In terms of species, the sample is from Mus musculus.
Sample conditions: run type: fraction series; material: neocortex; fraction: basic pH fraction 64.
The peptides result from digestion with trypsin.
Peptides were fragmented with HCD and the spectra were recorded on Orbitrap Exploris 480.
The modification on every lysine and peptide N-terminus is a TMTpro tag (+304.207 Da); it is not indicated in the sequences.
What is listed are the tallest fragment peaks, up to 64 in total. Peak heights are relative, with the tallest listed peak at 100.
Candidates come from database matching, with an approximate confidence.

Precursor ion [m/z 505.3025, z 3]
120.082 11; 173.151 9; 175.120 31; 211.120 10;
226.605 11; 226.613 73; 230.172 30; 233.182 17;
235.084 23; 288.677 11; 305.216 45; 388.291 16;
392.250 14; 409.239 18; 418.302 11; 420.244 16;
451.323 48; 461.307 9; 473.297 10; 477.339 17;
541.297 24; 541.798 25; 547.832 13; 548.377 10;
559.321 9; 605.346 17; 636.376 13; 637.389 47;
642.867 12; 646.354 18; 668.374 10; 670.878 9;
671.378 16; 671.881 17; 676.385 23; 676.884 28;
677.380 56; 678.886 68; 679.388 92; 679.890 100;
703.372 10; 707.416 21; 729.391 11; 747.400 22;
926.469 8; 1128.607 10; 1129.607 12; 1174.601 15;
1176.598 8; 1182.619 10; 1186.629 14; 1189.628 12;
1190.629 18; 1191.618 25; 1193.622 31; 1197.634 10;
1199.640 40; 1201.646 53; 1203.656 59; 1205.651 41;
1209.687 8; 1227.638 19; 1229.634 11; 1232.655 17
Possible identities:
* DRSTLGEK	very likely
Elemental formula: C52[13C]14H114N14[15N]4O21 | Calculated monoisotopic mass: 1512.8757 Da | Precursor mass error: +6.6 ppm | Explained intensity: 16% | Bonds covered: 4 of 7 | Protein match: Cofilin-2 (Cfl2, P45591) | Position in protein: 145-152 | Taxon: Mus musculus | Measured neutral mass: 1512.886 Da | Residues the ladder does not order: S3-L5, G6-E7
Interpreted peaks:
y(1)+ 451.323
y(3)+ 637.389
cleaved tag 305.216
b(4)-NH3+ 747.400
b(3)-NH3+ 646.354
b(1)+ 420.244
a(1)+ 392.250
y(7)++ 547.832
b(2)++ 288.677
b(2)-NH3+ 559.321